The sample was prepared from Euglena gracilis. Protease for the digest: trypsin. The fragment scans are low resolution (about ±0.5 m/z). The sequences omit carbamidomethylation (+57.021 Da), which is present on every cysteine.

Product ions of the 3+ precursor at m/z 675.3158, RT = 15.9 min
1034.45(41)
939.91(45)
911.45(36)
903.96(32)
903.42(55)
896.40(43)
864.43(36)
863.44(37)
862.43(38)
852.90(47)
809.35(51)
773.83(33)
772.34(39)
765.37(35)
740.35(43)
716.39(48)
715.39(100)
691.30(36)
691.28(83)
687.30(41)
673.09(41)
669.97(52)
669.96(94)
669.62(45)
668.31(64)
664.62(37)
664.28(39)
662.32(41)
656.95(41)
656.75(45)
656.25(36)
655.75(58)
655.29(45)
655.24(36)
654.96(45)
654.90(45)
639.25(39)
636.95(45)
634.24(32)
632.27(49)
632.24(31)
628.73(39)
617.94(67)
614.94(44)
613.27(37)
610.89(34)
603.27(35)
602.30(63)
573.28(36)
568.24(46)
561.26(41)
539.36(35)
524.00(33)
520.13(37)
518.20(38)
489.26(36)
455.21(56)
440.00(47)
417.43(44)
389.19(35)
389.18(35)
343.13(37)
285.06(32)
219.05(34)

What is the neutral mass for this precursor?
2022.926 Da, found by subtracting 1.00728 from the m/z and multiplying the difference by 3.

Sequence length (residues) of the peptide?
The peptide is 16 residues long.

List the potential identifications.
* MSTK(+114.04)EVDEQM(+15.99)LNVQNK (0.99)

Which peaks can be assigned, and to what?
- 389.19: y3 +QNK
- 602.30: y5 +NV
- 715.39: y6 +L
- 862.43: y7 +M(+15.99)
- 617.94: y10++ +DEQ
- 852.90: y13++ +K(+114.04)EV
- 903.42: y14++ +T
- 219.05: b2 +MS
- 691.28: b5 +TK(+114.04)E
- 1034.45: b8 +VDE
- 655.29: b10++ +QM(+15.99)
- 669.62: precursor-H2O+++
- 716.39: y6 M+1

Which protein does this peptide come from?
Tubulin beta chain (TUBB, P12457), residues 318 to 333 (other genes whose proteins hold it: 1).

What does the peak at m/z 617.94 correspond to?
Peak at m/z 617.94, assigned y10++: the last 10 residues (DEQMLNVQNK), charge 2+.

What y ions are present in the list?
y3, y5, y6, y7, y10, y13 and y14.